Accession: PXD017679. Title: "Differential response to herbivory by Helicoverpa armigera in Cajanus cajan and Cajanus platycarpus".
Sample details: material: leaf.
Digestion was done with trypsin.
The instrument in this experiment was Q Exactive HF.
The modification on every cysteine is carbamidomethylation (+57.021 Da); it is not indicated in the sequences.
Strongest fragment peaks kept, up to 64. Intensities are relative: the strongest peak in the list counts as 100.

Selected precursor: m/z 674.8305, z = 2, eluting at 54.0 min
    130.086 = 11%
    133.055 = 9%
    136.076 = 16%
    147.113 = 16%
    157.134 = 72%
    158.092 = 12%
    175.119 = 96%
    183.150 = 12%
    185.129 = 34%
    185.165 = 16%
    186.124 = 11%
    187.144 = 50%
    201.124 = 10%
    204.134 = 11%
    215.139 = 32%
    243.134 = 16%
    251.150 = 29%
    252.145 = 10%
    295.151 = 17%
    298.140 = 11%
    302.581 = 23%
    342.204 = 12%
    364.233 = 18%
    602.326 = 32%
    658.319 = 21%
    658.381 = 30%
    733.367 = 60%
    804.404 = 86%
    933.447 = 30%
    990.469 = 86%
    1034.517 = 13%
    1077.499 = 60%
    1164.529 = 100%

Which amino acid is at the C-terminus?
Arginine, symbol R.

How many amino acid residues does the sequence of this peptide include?
The peptide has 13 residues.

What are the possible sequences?
ALSSGEAMENLAR, confident

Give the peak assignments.
157.134 a2, 158.092 y1-NH3, 175.119 y1, 185.129 b2, 201.124 internal-LS, 602.326 y5, 733.367 y6, 804.404 y7, 933.447 y8, 990.469 y9, 1077.499 y10, 1164.529 y11